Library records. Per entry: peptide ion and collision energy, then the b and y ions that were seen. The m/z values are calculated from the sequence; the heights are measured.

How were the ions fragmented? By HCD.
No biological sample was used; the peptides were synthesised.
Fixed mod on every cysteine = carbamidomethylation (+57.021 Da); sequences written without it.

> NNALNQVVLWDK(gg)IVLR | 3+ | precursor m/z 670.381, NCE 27
mz:175.1190 ab:25 "y_1"
mz:229.0931 ab:100 "b_2"
mz:288.2030 ab:27 "y_2"
mz:300.1302 ab:74 "b_3"
mz:371.7503 ab:10 "y_5^2"
mz:387.2714 ab:30 "y_3"
mz:413.2143 ab:9 "b_4"
mz:429.2638 ab:14 "y_6^2"
mz:500.3555 ab:26 "y_4"
mz:522.3035 ab:50 "y_7^2"
mz:578.8455 ab:43 "y_8^2"
mz:628.3797 ab:28 "y_9^2"
mz:655.3158 ab:14 "b_6"
mz:677.9139 ab:12 "y_10^2"
mz:741.9432 ab:16 "y_11^2"
mz:754.3842 ab:16 "b_7"
mz:798.9647 ab:78 "y_12^2"
mz:855.5067 ab:66 "y_13^2"
mz:857.5203 ab:65 "y_6"
mz:891.0253 ab:61 "y_14^2"
mz:966.5367 ab:8 "b_9"
mz:1043.5996 ab:99 "y_7"
mz:1156.6837 ab:81 "y_8"
mz:1255.7521 ab:53 "y_9"
mz:1354.8206 ab:16 "y_10"

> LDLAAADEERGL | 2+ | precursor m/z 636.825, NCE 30
mz:132.1019 ab:2 "y_1"
mz:189.1234 ab:1 "y_2"
mz:229.1183 ab:49 "b_2"
mz:342.2024 ab:52 "b_3"
mz:345.2245 ab:7 "y_3"
mz:413.2395 ab:17 "b_4"
mz:430.7090 ab:2 "y_8^2"
mz:474.2671 ab:13 "y_4"
mz:484.2766 ab:10 "b_5"
mz:522.7697 ab:4 "y_10^2"
mz:555.3137 ab:3 "b_6"
mz:603.3097 ab:22 "y_5"
mz:718.3366 ab:42 "y_6"
mz:789.3737 ab:77 "y_7"
mz:860.4108 ab:100 "y_8"
mz:931.4479 ab:59 "y_9"
mz:1044.5320 ab:14 "y_10"
mz:1159.5590 ab:9 "y_11"

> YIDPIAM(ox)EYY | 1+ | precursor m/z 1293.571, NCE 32
mz:182.0812 ab:24 "y_1"
mz:277.1547 ab:21 "b_2"
mz:345.1445 ab:22 "y_2"
mz:392.1816 ab:100 "b_3"
mz:474.1871 ab:10 "y_3"
mz:489.2344 ab:47 "b_4"
mz:602.3184 ab:27 "b_5"
mz:621.2225 ab:18 "y_4"
mz:673.3555 ab:20 "b_6"
mz:692.2596 ab:7 "y_5"
mz:820.3909 ab:34 "b_7"
mz:902.3964 ab:37 "y_7"
mz:949.4335 ab:17 "b_8"

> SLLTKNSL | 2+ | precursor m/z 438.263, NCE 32
mz:132.1019 ab:19 "y_1"
mz:201.1234 ab:100 "b_2"
mz:219.1339 ab:11 "y_2"
mz:314.2074 ab:3 "b_3"
mz:329.2001 ab:2 "b_6^2"
mz:333.1768 ab:17 "y_3"
mz:338.2054 ab:4 "y_6^2"
mz:415.2551 ab:3 "b_4"
mz:461.2718 ab:63 "y_4"
mz:562.3195 ab:94 "y_5"
mz:657.3930 ab:28 "b_6"
mz:675.4036 ab:83 "y_6"
mz:744.4250 ab:4 "b_7"

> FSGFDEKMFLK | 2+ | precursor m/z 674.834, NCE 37
mz:147.1128 ab:100 "y_1"
mz:235.1077 ab:49 "b_2"
mz:260.1969 ab:49 "y_2"
mz:292.1292 ab:25 "b_3"
mz:333.7040 ab:1 "y_5^2"
mz:398.2253 ab:3 "y_6^2"
mz:407.2653 ab:42 "y_3"
mz:439.1976 ab:1 "b_4"
mz:455.7388 ab:8 "y_7^2"
mz:529.2729 ab:15 "y_8^2"
mz:538.3058 ab:55 "y_4"
mz:554.2245 ab:6 "b_5"
mz:557.7837 ab:22 "y_9^2"
mz:601.2997 ab:23 "y_10^2"
mz:666.4008 ab:33 "y_5"
mz:683.2672 ab:2 "b_6"
mz:811.3621 ab:8 "b_7"
mz:910.4703 ab:50 "y_7"
mz:942.4026 ab:26 "b_8"
mz:1057.5387 ab:10 "y_8"
mz:1089.4709 ab:6 "b_9"
mz:1114.5602 ab:27 "y_9"
mz:1201.5922 ab:21 "y_10"

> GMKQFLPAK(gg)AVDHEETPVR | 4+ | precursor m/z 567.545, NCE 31
mz:175.1190 ab:5 "y_1"
mz:186.1237 ab:3 "y_3^2"
mz:317.1642 ab:1 "b_3"
mz:353.1913 ab:1 "b_6^2"
mz:371.2401 ab:6 "y_3"
mz:401.7177 ab:1 "b_7^2"
mz:434.2196 ab:6 "y_7^2"
mz:445.2228 ab:5 "b_4"
mz:465.5723 ab:3 "y_11^3"
mz:472.2878 ab:9 "y_4"
mz:491.7331 ab:4 "y_8^2"
mz:521.6022 ab:74 "y_13^3"
mz:541.2673 ab:5 "y_9^2"
mz:556.2839 ab:1 "b_14^3"
mz:558.3051 ab:3 "b_9^2"
mz:559.2969 ab:4 "y_14^3"
mz:576.7858 ab:18 "y_10^2"
mz:592.2912 ab:32 "b_5"
mz:601.3304 ab:11 "y_5"
mz:608.3197 ab:2 "y_15^3"
mz:693.7042 ab:4 "y_17^3"
mz:697.8548 ab:26 "y_11^2"
mz:698.3543 ab:14 "b_18^3"
mz:705.3752 ab:17 "b_6"
mz:730.3730 ab:10 "y_6"
mz:733.3734 ab:22 "y_12^2"
mz:781.8997 ab:100 "y_13^2"
mz:838.4418 ab:1 "y_14^2"
mz:867.4319 ab:7 "y_7"
mz:873.4651 ab:2 "b_8"
mz:982.4589 ab:6 "y_8"
mz:1081.5272 ab:4 "y_9"
mz:1152.5643 ab:4 "y_10"

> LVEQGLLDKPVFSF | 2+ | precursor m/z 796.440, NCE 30
mz:166.0863 ab:47 "y_1"
mz:213.1598 ab:73 "b_2"
mz:253.1183 ab:100 "y_2"
mz:342.2024 ab:29 "b_3"
mz:400.1867 ab:15 "y_3"
mz:527.2824 ab:25 "b_5"
mz:596.3079 ab:44 "y_5"
mz:640.3665 ab:18 "b_6"
mz:724.4028 ab:28 "y_6"
mz:753.4505 ab:10 "b_7"
mz:839.4298 ab:33 "y_7"
mz:868.4775 ab:15 "b_8"
mz:952.5139 ab:63 "y_8"
mz:1065.5979 ab:18 "y_9"
mz:1122.6194 ab:56 "y_10"
mz:1192.6936 ab:12 "b_11"
mz:1250.6780 ab:12 "y_11"
mz:1379.7206 ab:22 "y_12"

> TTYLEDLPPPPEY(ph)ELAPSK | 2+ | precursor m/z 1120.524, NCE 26
mz:331.1976 ab:12 "y_3"
mz:366.1660 ab:2 "b_3"
mz:402.2347 ab:1 "y_4"
mz:479.2500 ab:4 "b_4"
mz:605.7732 ab:2 "y_10^2"
mz:608.2926 ab:1 "b_5"
mz:702.8260 ab:19 "y_12^2"
mz:723.3196 ab:19 "b_6"
mz:836.4036 ab:13 "b_7"
mz:933.4564 ab:3 "b_8"
mz:1113.4863 ab:1 "y_9"
mz:1210.5392 ab:9 "y_10"
mz:1307.5919 ab:16 "y_11"
mz:1404.6447 ab:100 "y_12"
mz:1517.7288 ab:1 "y_13"
mz:1632.7557 ab:2 "y_14"

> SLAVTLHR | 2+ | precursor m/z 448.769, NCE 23
mz:175.1190 ab:15 "y_1"
mz:201.1234 ab:51 "b_2"
mz:263.6584 ab:1 "y_4^2"
mz:272.1605 ab:44 "b_3"
mz:312.1779 ab:8 "y_2"
mz:313.1927 ab:8 "y_5^2"
mz:348.7112 ab:42 "y_6^2"
mz:361.7134 ab:4 "b_7^2"
mz:371.2289 ab:11 "b_4"
mz:405.2532 ab:8 "y_7^2"
mz:425.2619 ab:14 "y_3"
mz:472.2766 ab:6 "b_5"
mz:526.3096 ab:63 "y_4"
mz:585.3607 ab:3 "b_6"
mz:625.3780 ab:100 "y_5"
mz:696.4152 ab:100 "y_6"
mz:722.4196 ab:6 "b_7"
mz:809.4992 ab:3 "y_7"

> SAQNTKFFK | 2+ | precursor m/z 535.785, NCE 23
mz:147.1128 ab:35 "y_1"
mz:159.0764 ab:36 "b_2"
mz:287.1350 ab:13 "b_3"
mz:294.1812 ab:26 "y_2"
mz:401.1779 ab:8 "b_4"
mz:441.2496 ab:25 "y_3"
mz:456.7505 ab:100 "y_7^2"
mz:462.7323 ab:2 "b_8^2"
mz:492.2691 ab:43 "y_8^2"
mz:502.2256 ab:11 "b_5"
mz:569.3446 ab:14 "y_4"
mz:630.3206 ab:6 "b_6"
mz:670.3923 ab:21 "y_5"
mz:777.3890 ab:24 "b_7"
mz:784.4352 ab:65 "y_6"
mz:912.4938 ab:44 "y_7"
mz:924.4574 ab:34 "b_8"
mz:983.5309 ab:1 "y_8"

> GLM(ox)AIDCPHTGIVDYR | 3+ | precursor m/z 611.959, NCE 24
mz:171.1128 ab:15 "b_2"
mz:318.1482 ab:28 "b_3"
mz:338.1823 ab:49 "y_2"
mz:389.1853 ab:18 "b_4"
mz:453.2092 ab:2 "y_3"
mz:480.7485 ab:3 "y_8^2"
mz:502.2694 ab:6 "b_5"
mz:529.2749 ab:10 "y_9^2"
mz:552.2776 ab:2 "y_4"
mz:609.2902 ab:13 "y_10^2"
mz:617.2963 ab:1 "b_6"
mz:666.8037 ab:53 "y_11^2"
mz:722.3832 ab:5 "y_6"
mz:723.3457 ab:48 "y_12^2"
mz:748.8472 ab:2 "b_14^2"
mz:758.8643 ab:100 "y_13^2"
mz:823.4308 ab:3 "y_7"
mz:832.3820 ab:45 "y_14^2"
mz:1057.5425 ab:5 "y_9"

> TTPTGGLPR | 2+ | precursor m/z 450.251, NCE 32
mz:203.1026 ab:22 "b_2"
mz:272.1717 ab:7 "y_2"
mz:300.6768 ab:2 "y_6^2"
mz:349.2032 ab:97 "y_7^2"
mz:385.2558 ab:1 "y_3"
mz:399.7271 ab:2 "y_8^2"
mz:442.2773 ab:7 "y_4"
mz:499.2987 ab:79 "y_5"
mz:600.3464 ab:91 "y_6"
mz:697.3992 ab:100 "y_7"

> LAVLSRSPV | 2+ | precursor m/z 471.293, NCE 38
mz:118.0863 ab:2 "y_1"
mz:185.1284 ab:64 "b_2"
mz:215.1390 ab:23 "y_2"
mz:284.1969 ab:10 "b_3"
mz:302.1711 ab:8 "y_3"
mz:329.6978 ab:2 "y_6^2"
mz:458.2722 ab:7 "y_4"
mz:545.3042 ab:70 "y_5"
mz:658.3882 ab:100 "y_6"
mz:727.4461 ab:4 "b_7"
mz:757.4567 ab:64 "y_7"
mz:828.4938 ab:39 "y_8"